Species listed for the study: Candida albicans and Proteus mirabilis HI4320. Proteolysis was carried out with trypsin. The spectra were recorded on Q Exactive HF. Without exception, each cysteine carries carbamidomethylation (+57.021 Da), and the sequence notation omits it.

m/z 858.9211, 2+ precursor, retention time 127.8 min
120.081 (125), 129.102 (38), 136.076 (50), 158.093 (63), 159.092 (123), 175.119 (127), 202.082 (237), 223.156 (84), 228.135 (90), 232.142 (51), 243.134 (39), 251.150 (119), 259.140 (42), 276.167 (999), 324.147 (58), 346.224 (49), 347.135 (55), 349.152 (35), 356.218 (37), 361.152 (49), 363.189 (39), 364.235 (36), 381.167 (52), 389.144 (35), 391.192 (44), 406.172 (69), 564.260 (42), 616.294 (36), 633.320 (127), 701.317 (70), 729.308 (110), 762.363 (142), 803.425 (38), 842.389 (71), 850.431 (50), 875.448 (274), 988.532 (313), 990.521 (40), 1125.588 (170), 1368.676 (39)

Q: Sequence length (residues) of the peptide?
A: 14 residues.

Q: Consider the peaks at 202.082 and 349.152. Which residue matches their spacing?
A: With a residue mass of 147.068, phenylalanine (F) matches the gap of 147.070.

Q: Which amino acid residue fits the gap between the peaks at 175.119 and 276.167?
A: It works out to 101.048, which fits threonine (T) (residue mass 101.048).

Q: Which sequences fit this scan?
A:
  SNFGWHLIELEDTR [99%]

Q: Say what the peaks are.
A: y1 = 175.119, y2 = 276.167, y3 = 391.192, y5 = 633.320, y6 = 762.363, y7 = 875.448, y8 = 988.532, y9 = 1125.588, b2 = 202.082, b3 = 349.152, b4 = 406.172, b6 = 729.308, b7 = 842.389, y1-NH3 = 158.093, y2-NH3 = 259.140, y5-NH3 = 616.294, b4-NH3 = 389.144, a6 = 701.317, internal HL-CO = 223.156, internal IE = 243.134, internal HL = 251.150, internal WH = 324.147, internal LIE = 356.218, internal HLI = 364.235, internal GWH = 381.167, imm F = 120.081, imm W = 159.092

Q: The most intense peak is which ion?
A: The peak at m/z 276.167 is assigned to y2, which represents the last 2 residues (TR), charge 1+.

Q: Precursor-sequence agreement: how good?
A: m/z calculated: 858.9206. Resulting error: +0.5 ppm.